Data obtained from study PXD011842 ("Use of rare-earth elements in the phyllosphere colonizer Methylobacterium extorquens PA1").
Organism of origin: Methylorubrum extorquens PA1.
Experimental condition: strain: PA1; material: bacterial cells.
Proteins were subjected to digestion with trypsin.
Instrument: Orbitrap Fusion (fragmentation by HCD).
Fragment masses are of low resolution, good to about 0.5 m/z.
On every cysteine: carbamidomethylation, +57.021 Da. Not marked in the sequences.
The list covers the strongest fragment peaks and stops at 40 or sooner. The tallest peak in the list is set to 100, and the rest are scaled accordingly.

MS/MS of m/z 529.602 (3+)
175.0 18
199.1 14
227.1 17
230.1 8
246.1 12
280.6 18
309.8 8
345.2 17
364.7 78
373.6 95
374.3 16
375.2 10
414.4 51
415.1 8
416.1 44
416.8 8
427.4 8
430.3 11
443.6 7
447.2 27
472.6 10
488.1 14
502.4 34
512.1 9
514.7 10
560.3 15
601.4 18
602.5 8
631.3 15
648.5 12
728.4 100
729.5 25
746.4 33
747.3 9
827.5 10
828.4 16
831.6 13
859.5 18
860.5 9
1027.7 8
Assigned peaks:
y(6) 728.4
b(7)^2 373.6
y(6)^2 or b(7)-18^2 364.7
y(4) 502.4
b(7) 746.4
b(4) 447.2
y(6) iso1 729.5
b(5)^2 280.6
b(8) 859.5
y(1) 175.0
b(6)^2 345.2
y(5) 631.3
b(5) 560.3
b(8)^2 430.3
y(9)^2 514.7
b(7) iso1 747.3
b(8) iso1 860.5
y(9) 1027.7
Proposed sequence: HGDHIEGIPEVVER
Conf.: 99%
Elemental formula: C68H107N21O23
Theoretical neutral mass: 1585.7849 Da
Cleavages seen: 8 of 13
Protein: Hydroxyacylglutathione hydrolase (gloB, A0AAX3W9S5)
Species: Methylorubrum extorquens